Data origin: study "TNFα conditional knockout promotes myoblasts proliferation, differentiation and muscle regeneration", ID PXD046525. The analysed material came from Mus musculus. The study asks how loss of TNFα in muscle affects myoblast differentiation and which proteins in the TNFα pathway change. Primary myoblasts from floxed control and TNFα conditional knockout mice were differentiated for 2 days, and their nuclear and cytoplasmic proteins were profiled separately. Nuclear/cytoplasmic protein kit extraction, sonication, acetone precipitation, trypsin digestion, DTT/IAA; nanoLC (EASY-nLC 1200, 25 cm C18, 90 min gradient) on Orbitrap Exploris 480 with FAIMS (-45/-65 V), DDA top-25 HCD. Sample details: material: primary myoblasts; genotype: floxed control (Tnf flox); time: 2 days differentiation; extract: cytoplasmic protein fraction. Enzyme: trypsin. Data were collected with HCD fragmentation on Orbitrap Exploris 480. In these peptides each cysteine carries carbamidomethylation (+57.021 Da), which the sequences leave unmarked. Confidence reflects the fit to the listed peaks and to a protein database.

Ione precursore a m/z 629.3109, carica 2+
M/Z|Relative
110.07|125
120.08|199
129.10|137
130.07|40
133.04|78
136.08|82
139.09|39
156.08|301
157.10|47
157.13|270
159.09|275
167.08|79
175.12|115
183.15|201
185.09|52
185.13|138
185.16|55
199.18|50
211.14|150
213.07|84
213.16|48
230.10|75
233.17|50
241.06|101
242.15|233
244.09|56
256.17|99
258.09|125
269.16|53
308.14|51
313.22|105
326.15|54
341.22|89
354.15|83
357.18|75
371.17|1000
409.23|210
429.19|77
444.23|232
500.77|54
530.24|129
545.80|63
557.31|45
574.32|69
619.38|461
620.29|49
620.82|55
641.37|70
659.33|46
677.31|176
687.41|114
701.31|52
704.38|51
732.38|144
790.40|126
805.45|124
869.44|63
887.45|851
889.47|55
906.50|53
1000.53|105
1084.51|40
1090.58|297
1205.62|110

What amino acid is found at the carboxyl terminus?
Histidine, symbol H.

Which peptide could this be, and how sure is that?
CPLPLFTCLH
Match probability: 0.99
Close rivals: none in contention

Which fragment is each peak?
{"110.07": "imm(H)", "120.08": "imm(F)", "133.04": "a_1+", "156.08": "y_1+", "183.15": "internal PL-CO", "211.14": "internal PL", "230.10": "a_2+", "258.09": "b_2+", "269.16": "y_2+", "371.17": "b_3+", "429.19": "y_3+", "444.23": "y_7++", "500.77": "y_8++", "530.24": "y_4+", "677.31": "y_5+", "732.38": "internal PLFTCL", "790.40": "y_6+", "869.44": "y_7-H2O+", "887.45": "y_7+", "1000.53": "y_8+"}

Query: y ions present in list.
y1, y2, y3, y4, y5, y6, y7 and y8.

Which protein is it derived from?
Cytosolic phospholipase A2 (Pla2g4a, P47713), residues 324 to 333.

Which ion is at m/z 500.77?
m/z 500.77 is labelled y_8++, which refers to the last 8 residues (LPLFTCLH), charge 2+.